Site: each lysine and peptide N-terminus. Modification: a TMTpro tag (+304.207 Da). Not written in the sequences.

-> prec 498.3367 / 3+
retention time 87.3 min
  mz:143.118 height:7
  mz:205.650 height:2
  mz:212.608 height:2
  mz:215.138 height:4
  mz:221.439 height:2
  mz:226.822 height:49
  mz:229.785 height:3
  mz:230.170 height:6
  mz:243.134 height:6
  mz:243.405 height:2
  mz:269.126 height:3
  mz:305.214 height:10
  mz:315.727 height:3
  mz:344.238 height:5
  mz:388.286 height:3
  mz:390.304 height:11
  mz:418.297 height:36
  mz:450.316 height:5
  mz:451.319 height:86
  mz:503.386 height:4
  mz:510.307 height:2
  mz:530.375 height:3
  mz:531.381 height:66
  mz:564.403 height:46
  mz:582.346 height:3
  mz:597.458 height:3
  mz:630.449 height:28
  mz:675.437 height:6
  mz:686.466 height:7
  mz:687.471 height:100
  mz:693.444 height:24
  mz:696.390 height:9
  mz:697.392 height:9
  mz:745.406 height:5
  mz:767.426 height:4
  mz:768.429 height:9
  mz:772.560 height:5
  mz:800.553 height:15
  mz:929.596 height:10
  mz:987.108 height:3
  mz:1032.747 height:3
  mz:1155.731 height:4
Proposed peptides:
1. LLVGLELK (0.99)
Calculated mass: 1491.9885 Da
Precursor mass error: -0.2 ppm
Explained intensity: 74%
Bonds covered: 7 of 7
Taxon: Bdellovibrio bacteriovorus
Precursor neutral mass: 1491.988 Da
Order not fixed by the main ion series: none
Ion assignments: {"687.471": "b4", "451.319": "y1", "531.381": "b2", "564.403": "y2", "418.297": "b1", "630.449": "b3", "693.444": "y3", "800.553": "b5", "390.304": "a1", "305.214": "whole tag", "929.596": "b6", "675.437": "y3-H2O", "243.134": "LE internal", "772.560": "a5", "215.138": "LE-CO internal", "503.386": "a2"}

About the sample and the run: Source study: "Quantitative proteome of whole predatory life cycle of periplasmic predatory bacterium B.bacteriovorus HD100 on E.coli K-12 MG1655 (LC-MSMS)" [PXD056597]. The specimen is from Bdellovibrio bacteriovorus HD100. Sample details: strain: HD100 and K-12 MG1655; material: cell pellet; genotype: wild type; medium: Ca/HEPES buffer. Digestion: trypsin. MS used: Orbitrap Fusion Lumos.